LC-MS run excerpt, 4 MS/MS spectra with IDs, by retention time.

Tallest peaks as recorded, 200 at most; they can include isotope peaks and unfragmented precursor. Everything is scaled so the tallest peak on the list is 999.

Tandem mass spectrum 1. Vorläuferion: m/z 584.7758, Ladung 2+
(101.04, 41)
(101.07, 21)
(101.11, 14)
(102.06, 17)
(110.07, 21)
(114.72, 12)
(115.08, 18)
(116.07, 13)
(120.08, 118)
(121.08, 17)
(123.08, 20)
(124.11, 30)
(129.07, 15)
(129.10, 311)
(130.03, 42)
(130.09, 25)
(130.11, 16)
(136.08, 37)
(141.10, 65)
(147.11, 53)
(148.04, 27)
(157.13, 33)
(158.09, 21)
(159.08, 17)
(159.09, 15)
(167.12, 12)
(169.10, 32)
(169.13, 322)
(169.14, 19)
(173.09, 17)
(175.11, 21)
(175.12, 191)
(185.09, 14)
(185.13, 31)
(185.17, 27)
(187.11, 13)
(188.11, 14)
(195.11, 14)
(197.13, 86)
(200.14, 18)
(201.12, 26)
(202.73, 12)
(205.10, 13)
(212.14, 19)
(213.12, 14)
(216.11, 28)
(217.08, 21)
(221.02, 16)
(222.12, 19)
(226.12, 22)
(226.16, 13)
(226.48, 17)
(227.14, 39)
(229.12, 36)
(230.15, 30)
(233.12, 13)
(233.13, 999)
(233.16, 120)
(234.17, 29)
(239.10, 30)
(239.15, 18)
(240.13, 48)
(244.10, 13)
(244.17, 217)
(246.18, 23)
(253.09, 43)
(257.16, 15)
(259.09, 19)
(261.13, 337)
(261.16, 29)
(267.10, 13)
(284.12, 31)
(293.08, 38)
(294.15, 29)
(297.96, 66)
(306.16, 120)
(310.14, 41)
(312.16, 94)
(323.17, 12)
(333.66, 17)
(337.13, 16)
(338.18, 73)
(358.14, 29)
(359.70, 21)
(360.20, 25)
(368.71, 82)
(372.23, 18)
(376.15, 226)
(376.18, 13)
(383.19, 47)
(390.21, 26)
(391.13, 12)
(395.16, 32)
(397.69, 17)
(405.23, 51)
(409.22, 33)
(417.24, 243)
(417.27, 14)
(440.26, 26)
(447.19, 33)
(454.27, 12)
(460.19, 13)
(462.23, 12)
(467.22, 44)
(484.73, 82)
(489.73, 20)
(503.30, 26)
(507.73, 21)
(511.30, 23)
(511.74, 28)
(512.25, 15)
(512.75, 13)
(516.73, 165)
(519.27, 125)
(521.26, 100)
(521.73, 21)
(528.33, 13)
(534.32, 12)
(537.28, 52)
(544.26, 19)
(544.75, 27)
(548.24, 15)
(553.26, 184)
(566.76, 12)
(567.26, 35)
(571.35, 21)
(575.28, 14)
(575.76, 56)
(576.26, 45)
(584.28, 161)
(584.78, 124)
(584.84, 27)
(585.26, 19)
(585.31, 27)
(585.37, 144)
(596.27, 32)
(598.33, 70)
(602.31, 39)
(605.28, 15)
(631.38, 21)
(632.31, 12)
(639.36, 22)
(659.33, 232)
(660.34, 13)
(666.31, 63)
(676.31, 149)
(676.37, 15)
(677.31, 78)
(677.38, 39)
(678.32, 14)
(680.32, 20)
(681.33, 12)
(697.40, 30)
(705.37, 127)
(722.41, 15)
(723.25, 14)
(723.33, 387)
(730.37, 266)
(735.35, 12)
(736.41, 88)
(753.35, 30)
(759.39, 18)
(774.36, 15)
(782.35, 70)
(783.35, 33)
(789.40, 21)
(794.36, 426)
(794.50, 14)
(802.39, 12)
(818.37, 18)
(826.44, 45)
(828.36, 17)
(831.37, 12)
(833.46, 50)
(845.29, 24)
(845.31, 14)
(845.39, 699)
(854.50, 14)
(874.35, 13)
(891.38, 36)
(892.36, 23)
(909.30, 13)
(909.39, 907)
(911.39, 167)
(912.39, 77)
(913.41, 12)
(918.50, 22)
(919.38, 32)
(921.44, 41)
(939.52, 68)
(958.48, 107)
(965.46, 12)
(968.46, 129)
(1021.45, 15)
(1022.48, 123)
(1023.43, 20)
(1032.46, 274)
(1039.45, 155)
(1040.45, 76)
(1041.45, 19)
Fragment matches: immonium Q = 101.07; a1 = 101.11; immonium E = 102.06; immonium Y = 136.08; y1-NH3 = 158.09; immonium W = 159.09; y1 = 175.12; b2-H2O = 239.15; b2-NH3 = 240.13; b2 = 257.16; y2 = 338.18; y6-H2O^2 = 447.19; y3 = 467.22; parent-H2O^2 = 575.28; parent-NH3^2 = 575.76; y4 = 596.27; y5 = 782.35; y5 M+1 = 783.35; y6 = 911.39; y6 M+1 = 912.39; y7-H2O = 1021.45; y7 = 1039.45; y7 M+1 = 1040.45; y7 M+2 = 1041.45
Interpretation: KQEWEEYR at M+1 90%
Order taken from the database: none

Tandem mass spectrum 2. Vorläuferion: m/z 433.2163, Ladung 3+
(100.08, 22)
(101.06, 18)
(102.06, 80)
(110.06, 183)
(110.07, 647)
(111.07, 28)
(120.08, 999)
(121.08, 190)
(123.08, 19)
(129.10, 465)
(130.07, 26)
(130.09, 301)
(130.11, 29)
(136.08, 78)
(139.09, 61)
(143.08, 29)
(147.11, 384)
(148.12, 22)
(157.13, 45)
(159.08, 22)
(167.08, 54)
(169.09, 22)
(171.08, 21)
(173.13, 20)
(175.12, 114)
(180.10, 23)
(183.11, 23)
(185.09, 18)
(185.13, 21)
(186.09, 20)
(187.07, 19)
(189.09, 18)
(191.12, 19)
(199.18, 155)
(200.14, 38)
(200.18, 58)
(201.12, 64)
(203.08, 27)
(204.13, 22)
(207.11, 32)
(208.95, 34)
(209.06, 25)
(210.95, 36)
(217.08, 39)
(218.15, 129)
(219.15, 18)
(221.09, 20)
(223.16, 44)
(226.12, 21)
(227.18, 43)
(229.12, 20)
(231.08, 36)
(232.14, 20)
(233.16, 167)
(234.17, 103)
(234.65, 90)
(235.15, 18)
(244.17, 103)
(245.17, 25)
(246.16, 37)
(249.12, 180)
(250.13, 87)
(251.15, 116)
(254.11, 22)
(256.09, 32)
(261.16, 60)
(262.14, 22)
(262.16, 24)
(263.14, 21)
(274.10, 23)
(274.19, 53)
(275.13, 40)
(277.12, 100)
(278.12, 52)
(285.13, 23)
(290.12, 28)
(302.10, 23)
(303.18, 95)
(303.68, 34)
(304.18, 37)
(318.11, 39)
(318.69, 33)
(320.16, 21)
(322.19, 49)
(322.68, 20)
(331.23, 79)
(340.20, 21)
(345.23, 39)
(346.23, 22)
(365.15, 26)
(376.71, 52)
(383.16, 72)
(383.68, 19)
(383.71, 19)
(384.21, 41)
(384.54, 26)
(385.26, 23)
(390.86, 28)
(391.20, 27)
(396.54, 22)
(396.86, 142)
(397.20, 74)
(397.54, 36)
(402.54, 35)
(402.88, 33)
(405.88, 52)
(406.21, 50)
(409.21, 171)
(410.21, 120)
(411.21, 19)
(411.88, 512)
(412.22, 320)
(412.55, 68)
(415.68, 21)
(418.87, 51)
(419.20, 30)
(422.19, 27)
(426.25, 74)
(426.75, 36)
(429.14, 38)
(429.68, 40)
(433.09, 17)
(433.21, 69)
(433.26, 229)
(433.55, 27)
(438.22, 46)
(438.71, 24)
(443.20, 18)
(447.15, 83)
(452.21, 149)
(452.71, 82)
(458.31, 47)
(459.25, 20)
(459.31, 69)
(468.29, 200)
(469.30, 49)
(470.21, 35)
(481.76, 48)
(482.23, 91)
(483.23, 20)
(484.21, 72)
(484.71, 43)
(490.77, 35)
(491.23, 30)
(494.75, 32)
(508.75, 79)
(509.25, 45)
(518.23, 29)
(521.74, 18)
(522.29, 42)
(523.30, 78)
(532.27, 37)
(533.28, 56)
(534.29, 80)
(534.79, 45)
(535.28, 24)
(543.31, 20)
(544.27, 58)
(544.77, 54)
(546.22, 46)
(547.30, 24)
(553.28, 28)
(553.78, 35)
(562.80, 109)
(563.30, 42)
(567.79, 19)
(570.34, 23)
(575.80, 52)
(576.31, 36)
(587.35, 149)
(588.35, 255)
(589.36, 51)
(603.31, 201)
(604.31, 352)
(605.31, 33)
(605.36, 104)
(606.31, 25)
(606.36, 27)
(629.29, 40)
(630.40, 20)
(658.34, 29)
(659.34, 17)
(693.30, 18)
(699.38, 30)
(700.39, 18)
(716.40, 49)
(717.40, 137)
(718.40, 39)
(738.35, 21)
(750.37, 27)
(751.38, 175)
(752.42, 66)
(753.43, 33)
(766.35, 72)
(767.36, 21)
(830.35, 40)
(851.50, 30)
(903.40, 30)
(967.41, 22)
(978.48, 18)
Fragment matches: immonium E = 102.06; immonium H = 110.07; immonium H M+1 = 111.07; immonium F = 120.08; immonium F M+1 = 121.08; y1-H2O = 129.10; y1-NH3 = 130.09; y1-H2O M+1 = 130.11; y1 = 147.11; y1 M+1 = 148.12; b2-CH4SO = 167.08; y2-H2O = 200.14; y2-NH3 = 201.12; a2 = 203.08; y2 = 218.15; b2 = 231.08; y4^2 = 234.65; y4^2 M+1 = 235.15; b3-CH4SO = 254.11; internal GSE-H2O = 256.09; internal GSE = 274.10; a3 = 290.12; y5^2 = 303.18; y5^2 M+1 = 303.68; b3 = 318.11; internal HLA = 322.19; y3 = 331.23; y6^2 = 376.71; b4-CH4SO = 383.16; internal VFH = 384.21; parent-CH4SO^3 = 411.88; parent-CH4SO^3 M+1 = 412.22; parent-CH4SO^3 M+2 = 412.55; b7^2 = 415.68; internal FHH = 422.19; y7^2 = 426.25; y7^2 M+1 = 426.75; b4-H2O = 429.14; parent^3 = 433.21; parent^3 M+1 = 433.55; b4 = 447.15; internal HHLA = 459.25; y4 = 468.29; y4 M+1 = 469.30; y8-H2O^2 = 481.76; b5-CH4SO = 482.23; b5-CH4SO M+1 = 483.23; b8^2 = 484.21; b8^2 M+1 = 484.71; y8^2 = 490.77; a5 = 518.23; y9^2 = 534.29; y9^2 M+1 = 534.79; internal FHHL = 535.28; b5 = 546.22; y10^2 = 562.80; y10^2 M+1 = 563.30; b6-CH4SO = 629.29; b6 = 693.30; y6 = 752.42; b7-CH4SO = 766.35; b7-CH4SO M+1 = 767.36; b7 = 830.35; y7 = 851.50; b8 = 967.41
Interpretation: [Delta:H(2)C(2)]-M[Oxidation]GSEVFHHLAK 90%
Order taken from the database: none

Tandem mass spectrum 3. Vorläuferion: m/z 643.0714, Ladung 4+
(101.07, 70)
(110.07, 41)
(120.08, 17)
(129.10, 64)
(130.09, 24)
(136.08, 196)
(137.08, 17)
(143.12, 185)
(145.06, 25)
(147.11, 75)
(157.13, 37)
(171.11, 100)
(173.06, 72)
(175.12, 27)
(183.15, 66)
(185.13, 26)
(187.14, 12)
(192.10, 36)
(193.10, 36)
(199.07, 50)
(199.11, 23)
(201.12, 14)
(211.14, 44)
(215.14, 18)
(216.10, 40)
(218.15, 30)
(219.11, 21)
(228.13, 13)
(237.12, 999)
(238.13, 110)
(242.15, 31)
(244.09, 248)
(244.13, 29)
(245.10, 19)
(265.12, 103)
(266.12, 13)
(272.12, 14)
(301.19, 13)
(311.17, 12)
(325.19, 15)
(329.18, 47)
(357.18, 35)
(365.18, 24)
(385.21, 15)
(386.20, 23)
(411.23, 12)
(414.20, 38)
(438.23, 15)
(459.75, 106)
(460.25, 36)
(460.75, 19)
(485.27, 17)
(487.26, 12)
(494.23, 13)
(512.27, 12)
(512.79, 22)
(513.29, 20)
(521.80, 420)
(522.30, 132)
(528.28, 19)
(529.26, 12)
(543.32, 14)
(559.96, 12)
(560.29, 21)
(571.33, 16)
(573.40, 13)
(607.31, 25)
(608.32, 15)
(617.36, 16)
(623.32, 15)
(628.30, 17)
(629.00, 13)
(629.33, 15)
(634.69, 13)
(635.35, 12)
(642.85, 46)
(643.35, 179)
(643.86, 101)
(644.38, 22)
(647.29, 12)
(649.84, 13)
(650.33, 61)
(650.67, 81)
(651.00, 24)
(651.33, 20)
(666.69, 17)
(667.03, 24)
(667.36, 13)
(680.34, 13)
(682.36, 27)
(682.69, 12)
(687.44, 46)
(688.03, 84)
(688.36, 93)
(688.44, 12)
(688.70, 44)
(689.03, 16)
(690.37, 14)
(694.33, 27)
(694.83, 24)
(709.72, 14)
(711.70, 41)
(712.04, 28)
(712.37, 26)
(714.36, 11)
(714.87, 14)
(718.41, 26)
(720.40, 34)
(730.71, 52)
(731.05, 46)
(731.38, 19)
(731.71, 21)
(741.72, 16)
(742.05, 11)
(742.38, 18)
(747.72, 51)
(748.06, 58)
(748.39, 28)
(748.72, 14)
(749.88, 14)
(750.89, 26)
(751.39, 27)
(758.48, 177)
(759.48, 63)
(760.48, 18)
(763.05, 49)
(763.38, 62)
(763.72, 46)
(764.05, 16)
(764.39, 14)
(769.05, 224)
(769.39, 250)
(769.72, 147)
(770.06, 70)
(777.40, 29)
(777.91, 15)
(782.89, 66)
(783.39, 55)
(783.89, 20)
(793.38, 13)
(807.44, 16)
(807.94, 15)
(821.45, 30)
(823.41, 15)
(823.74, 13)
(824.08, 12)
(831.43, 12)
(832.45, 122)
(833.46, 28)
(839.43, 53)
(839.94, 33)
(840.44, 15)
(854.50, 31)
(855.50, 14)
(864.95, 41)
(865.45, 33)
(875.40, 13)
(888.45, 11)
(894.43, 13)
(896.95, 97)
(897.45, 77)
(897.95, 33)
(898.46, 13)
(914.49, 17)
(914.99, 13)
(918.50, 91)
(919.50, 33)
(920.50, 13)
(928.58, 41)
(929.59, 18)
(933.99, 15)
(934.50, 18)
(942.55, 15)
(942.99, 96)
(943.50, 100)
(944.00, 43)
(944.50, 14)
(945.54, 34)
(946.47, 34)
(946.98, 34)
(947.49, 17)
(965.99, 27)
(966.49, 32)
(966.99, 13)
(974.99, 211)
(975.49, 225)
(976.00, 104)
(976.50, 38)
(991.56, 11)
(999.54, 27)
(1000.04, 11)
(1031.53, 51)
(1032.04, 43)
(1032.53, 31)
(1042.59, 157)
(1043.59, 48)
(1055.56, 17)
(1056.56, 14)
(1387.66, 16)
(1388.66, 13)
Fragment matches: immonium H = 110.07; y1-H2O = 129.10; y1-NH3 = 130.09; immonium Y = 136.08; immonium Y M+1 = 137.08; internal LG-CO = 143.12; internal N[Deamidated]G-CO = 145.06; y1 = 147.11; internal AL-CO = 157.13; internal LG = 171.11; internal N[Deamidated]G = 173.06; internal AL = 185.13; internal TI-CO = 187.14; internal PT = 199.11; y2-NH3 = 201.12; internal TI = 215.14; y2 = 218.15; a2 = 237.12; a2 M+1 = 238.13; internal GAL = 242.15; internal N[Deamidated]GA = 244.09; internal KD = 244.13; internal N[Deamidated]GA M+1 = 245.10; b2 = 265.12; b2 M+1 = 266.12; internal GVD = 272.12; y3-CH4SO = 301.19; internal N[Deamidated]GAL = 357.18; y3 = 365.18; internal LGVD = 385.21; y7^2 = 411.23; y8^2 = 459.75; y8^2 M+1 = 460.25; y8^2 M+2 = 460.75; y4 = 494.23; y9^2 = 528.28; y5-CH4SO = 543.32; y14^3 = 559.96; y14^3 M+1 = 560.29; y5 = 607.31; y11^2 = 649.84; y17^3 = 650.33; y17^3 M+1 = 650.67; y17^3 M+2 = 651.00; y17^3 M+3 = 651.33; y18^3 = 688.03; y18^3 M+1 = 688.36; y18^3 M+2 = 688.70; y18^3 M+3 = 689.03; y19^3 = 711.70; y19^3 M+1 = 712.04; y19^3 M+2 = 712.37; y12^2 = 714.36; y12^2 M+1 = 714.87; y6 = 720.40; y20^3 = 730.71; y20^3 M+1 = 731.05; y20^3 M+2 = 731.38; y20^3 M+3 = 731.71; y13-CH4SO^2 = 750.89; y13-CH4SO^2 M+1 = 751.39; y21^3 = 769.05; y21^3 M+1 = 769.39; y21^3 M+2 = 769.72; y21^3 M+3 = 770.06; y13^2 = 782.89; y13^2 M+1 = 783.39; y13^2 M+2 = 783.89; y14-CH4SO^2 = 807.44; y14-CH4SO^2 M+1 = 807.94; y7 = 821.45; y22^3 = 823.41; y22^3 M+1 = 823.74; y22^3 M+2 = 824.08; y14^2 = 839.43; y14^2 M+1 = 839.94; y14^2 M+2 = 840.44; y8-CH4SO = 854.50; y8-CH4SO M+1 = 855.50; y15-CH4SO^2 = 864.95; y15-CH4SO^2 M+1 = 865.45; y15^2 = 896.95; y15^2 M+1 = 897.45; y15^2 M+2 = 897.95; y15^2 M+3 = 898.46; y16-CH4SO^2 = 914.49; y16-CH4SO^2 M+1 = 914.99; y8 = 918.50; y8 M+1 = 919.50; y8 M+2 = 920.50; y17-CH4SO^2 = 942.99; y17-CH4SO^2 M+1 = 943.50; y17-CH4SO^2 M+2 = 944.00; y17-CH4SO^2 M+3 = 944.50; y16^2 = 946.47; y16^2 M+1 = 946.98; y16^2 M+2 = 947.49; y17-H2O^2 = 965.99; y17-H2O^2 M+1 = 966.49; y17-H2O^2 M+2 = 966.99; y17^2 = 974.99; y17^2 M+1 = 975.49; y17^2 M+2 = 976.00; y17^2 M+3 = 976.50; y9-CH4SO = 991.56; y18-CH4SO^2 = 999.54; y18-CH4SO^2 M+1 = 1000.04; y18^2 = 1031.53; y18^2 M+1 = 1032.04; y18^2 M+2 = 1032.53; y9 = 1055.56; y9 M+1 = 1056.56
Interpretation: TYN[Deamidated]GALGVDIHEKDHPTILEM[Oxidation]AK 85%
Order taken from the database: K13-D14

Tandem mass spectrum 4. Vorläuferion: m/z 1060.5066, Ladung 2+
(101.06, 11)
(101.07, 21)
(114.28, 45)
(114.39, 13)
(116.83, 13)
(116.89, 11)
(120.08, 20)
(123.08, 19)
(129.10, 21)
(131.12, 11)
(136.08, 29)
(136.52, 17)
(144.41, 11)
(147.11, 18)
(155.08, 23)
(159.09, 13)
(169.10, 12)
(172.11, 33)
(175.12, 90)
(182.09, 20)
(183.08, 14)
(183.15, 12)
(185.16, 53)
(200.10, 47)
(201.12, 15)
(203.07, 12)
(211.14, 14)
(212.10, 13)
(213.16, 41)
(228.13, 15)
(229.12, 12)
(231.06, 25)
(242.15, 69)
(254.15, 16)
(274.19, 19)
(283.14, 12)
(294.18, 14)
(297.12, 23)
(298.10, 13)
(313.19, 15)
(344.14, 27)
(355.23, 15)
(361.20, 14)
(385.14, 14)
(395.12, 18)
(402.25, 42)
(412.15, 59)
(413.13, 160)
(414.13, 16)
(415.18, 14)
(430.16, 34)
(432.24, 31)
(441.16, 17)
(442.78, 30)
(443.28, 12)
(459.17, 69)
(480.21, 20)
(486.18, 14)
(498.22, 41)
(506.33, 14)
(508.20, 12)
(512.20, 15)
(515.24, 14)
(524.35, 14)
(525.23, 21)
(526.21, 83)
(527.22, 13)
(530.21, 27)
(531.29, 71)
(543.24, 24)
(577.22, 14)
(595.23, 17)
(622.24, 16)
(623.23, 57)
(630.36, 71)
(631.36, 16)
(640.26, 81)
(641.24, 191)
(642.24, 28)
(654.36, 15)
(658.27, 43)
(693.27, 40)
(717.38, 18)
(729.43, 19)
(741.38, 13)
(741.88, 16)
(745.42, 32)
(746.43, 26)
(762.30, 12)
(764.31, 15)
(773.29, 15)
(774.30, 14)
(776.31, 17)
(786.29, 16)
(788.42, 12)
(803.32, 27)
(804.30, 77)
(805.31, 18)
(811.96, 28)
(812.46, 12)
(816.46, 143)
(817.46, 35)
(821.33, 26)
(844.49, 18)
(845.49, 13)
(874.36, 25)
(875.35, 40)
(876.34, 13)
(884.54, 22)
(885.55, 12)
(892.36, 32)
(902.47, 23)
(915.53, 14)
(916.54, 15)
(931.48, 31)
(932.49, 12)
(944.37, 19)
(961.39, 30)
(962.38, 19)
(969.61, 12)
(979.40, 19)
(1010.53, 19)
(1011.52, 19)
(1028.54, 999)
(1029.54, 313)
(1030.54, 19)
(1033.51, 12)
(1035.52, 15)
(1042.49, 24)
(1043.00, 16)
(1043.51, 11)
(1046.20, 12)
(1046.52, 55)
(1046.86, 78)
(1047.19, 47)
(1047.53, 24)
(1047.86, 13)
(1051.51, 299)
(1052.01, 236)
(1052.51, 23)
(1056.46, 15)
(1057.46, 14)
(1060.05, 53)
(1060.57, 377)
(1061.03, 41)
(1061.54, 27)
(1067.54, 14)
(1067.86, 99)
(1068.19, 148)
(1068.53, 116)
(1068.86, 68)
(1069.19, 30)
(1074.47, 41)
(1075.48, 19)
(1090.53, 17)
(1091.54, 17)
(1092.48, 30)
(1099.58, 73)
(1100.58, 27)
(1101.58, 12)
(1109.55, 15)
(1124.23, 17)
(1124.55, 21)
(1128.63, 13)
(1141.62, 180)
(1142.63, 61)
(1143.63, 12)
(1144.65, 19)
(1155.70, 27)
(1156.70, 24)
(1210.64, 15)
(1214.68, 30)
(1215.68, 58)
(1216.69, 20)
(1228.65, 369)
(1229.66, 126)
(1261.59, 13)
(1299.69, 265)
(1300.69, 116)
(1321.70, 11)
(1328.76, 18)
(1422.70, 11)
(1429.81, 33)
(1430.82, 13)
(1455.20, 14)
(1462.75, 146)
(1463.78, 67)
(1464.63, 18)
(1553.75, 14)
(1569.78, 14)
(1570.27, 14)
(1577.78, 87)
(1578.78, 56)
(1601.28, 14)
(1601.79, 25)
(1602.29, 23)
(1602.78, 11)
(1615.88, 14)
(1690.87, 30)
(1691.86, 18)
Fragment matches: a1 = 101.07; immonium Y = 136.08; a2 = 172.11; y1 = 175.12; b2-H2O = 182.09; b2-NH3 = 183.08; internal LP-CO = 183.15; b2 = 200.10; internal SL = 201.12; internal DS = 203.07; internal LP = 211.14; internal QV = 228.13; internal DL = 229.12; internal N[Deamidated]D = 231.06; y2 = 274.19; b3-H2O = 297.12; b3-NH3 = 298.10; internal N[Deamidated]DL = 344.14; y3 = 402.25; b4-H2O = 412.15; b4-NH3 = 413.13; b4-NH3 M+1 = 414.13; internal AN[Deamidated]DL = 415.18; b4 = 430.16; internal N[Deamidated]DLD = 459.17; b5-H2O = 525.23; b5-NH3 = 526.21; b5-NH3 M+1 = 527.22; y4 = 531.29; b5 = 543.24; y5 = 630.36; y5 M+1 = 631.36; b6-H2O = 640.26; b6-NH3 = 641.24; b6-NH3 M+1 = 642.24; b6 = 658.27; y6 = 729.43; b7-H2O = 803.32; b7-NH3 = 804.30; b7-NH3 M+1 = 805.31; y7 = 816.46; y7 M+1 = 817.46; b7 = 821.33; b8-H2O = 874.36; b8-NH3 = 875.35; b8 = 892.36; y8 = 931.48; y8 M+1 = 932.49; b9-H2O = 961.39; b9-H2O M+1 = 962.38; b9 = 979.40; y9-H2O = 1010.53; y9-NH3 = 1011.52; y9 = 1028.54; y9 M+1 = 1029.54; y9 M+2 = 1030.54; parent-H2O^2 = 1051.51; parent-H2O^2 M+1 = 1052.01; parent-H2O^2 M+2 = 1052.51; b10-H2O = 1074.47; b10-H2O M+1 = 1075.48; b10 = 1092.48; y10 = 1141.62; y10 M+1 = 1142.63; y10 M+2 = 1143.63; y11-H2O = 1210.64; y11 = 1228.65; y11 M+1 = 1229.66; y12 = 1299.69; y12 M+1 = 1300.69; y13 = 1462.75; y14 = 1577.78; y14 M+1 = 1578.78; y15 = 1690.87; y15 M+1 = 1691.86
Interpretation: QAN[Deamidated]DLDYASLPDSVVEQVR 95%
Order taken from the database: Q1-A2, N3-D4

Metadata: The protein sample was treated with trypsin for digestion. Mass spectrometer: Orbitrap Exploris 480. Fragmentation method: HCD.